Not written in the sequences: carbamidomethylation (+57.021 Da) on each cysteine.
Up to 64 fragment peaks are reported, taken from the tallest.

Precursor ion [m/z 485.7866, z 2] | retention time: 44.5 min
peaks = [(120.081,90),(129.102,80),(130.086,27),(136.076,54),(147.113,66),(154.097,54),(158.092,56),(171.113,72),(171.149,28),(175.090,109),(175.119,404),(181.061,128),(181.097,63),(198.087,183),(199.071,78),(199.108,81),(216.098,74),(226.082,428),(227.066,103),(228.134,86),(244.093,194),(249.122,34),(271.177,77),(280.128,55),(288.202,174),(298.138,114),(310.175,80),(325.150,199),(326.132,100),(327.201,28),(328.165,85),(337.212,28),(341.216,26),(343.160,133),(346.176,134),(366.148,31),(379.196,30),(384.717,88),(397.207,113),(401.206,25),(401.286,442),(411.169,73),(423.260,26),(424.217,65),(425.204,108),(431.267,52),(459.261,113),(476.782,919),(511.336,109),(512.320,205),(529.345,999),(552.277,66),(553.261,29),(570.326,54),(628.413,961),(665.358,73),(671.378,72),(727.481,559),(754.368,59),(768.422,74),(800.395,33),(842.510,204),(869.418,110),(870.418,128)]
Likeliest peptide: QDVVQLLR
Est. probability: 0.99
Precursor mass error: -2.1 ppm | Bond coverage: 7 of 7 | Protein: Hexokinase-3 (HK3, P52790) | Precursor neutral mass: 969.559 Da | Order taken from the database: none
Explained peaks: y1-NH3+ (158.09), y1+ (175.12), a2+ (216.10), b2-H2O+ (226.08), b2-NH3+ (227.07), internal VQ (228.13), b2+ (244.09), y2-NH3+ (271.18), y2+ (288.20), b3-H2O+ (325.15), b3-NH3+ (326.13), internal VVQ (327.20), internal VQL (341.22), b3+ (343.16), y3+ (401.29), b4-H2O+ (424.22), b4-NH3+ (425.20), prec-H2O++ (476.78), y4-H2O+ (511.34), y4-NH3+ (512.32), y4+ (529.35), b5-H2O+ (552.28), b5-NH3+ (553.26), y5+ (628.41), b6-H2O+ (665.36), y6+ (727.48), y7+ (842.51)

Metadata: Species of origin: Homo sapiens. Which fragmentation method? HCD.